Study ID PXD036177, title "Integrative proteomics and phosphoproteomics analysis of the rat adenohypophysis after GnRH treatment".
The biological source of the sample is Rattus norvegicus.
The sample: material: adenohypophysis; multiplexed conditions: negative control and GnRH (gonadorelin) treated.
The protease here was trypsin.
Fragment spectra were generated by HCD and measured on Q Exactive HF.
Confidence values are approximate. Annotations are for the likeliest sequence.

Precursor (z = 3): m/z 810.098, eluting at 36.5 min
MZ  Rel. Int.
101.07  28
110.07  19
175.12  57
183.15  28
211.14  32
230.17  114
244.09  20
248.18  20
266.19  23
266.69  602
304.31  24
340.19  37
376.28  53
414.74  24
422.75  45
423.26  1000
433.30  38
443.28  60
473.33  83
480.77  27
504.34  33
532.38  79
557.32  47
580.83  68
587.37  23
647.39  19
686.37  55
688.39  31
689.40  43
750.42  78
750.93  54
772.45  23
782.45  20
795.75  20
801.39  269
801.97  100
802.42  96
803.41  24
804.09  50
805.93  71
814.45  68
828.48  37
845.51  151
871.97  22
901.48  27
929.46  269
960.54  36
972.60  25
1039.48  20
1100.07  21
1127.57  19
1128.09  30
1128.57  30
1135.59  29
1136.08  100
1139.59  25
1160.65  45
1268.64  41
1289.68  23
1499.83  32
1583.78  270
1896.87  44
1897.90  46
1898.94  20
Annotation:
- y1, 175.12
- y2, 532.38
- y2(2+), 266.69
- y3, 647.39
- y5, 845.51
- y5(2+), 423.26
- y6, 960.54
- y6(2+), 480.77
- y8, 1160.65
- y8(2+), 580.83
- y9, 1289.68
- y11, 1499.83
- y11(2+), 750.42
- y12(2+), 814.45
- y13(2+), 871.97
- b3, 443.28
- b4, 557.32
- b5, 686.37
- b6, 801.39
- b7, 929.46
- b9, 1139.59
- b10, 1268.64
- b13, 1583.78
- b17(2+), 1127.57
- y5-NH3, 828.48
- y5-NH3(2+), 414.74
- y12-NH3(2+), 805.93
- precursor-H2O(3+), 804.09
- int PL-CO, 183.15
- int PL, 211.14
- int NE, 244.09
- int PLE, 340.19
- Q immonium, 101.07
- whole tag, 230.17
Match: [TMT6plex]-GGVNEDQPLESLDPTDK[TMT6plex]R
Certainty: almost certain
Mods: a TMT 6/10/11-plex tag on the N-terminus and a TMT 6/10/11-plex tag on K17
Formula: C97[13C]8H172N26[15N]2O37
Calculated mass: 2427.2647 Da
Share of listed intensity explained: 77%
Cleavages seen: 12 of 17
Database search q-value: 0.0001
Protein's organism: Rattus norvegicus